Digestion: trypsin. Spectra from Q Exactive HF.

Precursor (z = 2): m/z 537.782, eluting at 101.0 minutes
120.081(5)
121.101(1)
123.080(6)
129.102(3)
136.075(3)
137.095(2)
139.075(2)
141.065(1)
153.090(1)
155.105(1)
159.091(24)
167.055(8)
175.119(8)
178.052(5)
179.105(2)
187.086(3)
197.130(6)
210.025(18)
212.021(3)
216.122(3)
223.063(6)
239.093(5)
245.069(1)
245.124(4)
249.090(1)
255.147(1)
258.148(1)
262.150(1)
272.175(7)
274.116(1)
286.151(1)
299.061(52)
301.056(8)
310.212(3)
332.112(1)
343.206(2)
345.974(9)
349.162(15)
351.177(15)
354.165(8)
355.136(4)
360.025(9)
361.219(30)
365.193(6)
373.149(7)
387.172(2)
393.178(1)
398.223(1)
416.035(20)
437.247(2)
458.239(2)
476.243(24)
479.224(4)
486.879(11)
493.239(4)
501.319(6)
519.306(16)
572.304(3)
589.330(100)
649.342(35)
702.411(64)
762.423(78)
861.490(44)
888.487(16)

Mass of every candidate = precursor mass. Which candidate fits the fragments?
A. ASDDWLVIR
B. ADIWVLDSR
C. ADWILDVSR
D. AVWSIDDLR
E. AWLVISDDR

ADWILDVSR, choice C. The number of matched b and y ions is 1 for A, 4 for B, 8 for C, 1 for D and 1 for E.

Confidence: 99%
Ions assigned:
589.330: y5
702.411: y6
361.219: y3
159.091: imm. W
476.243: y4
888.487: y7
175.119: y1
373.149: b3
355.136: b3-H2O
245.124: y2-NH3
572.304: y5-NH3
458.239: y4-H2O
343.206: y3-H2O
262.150: y2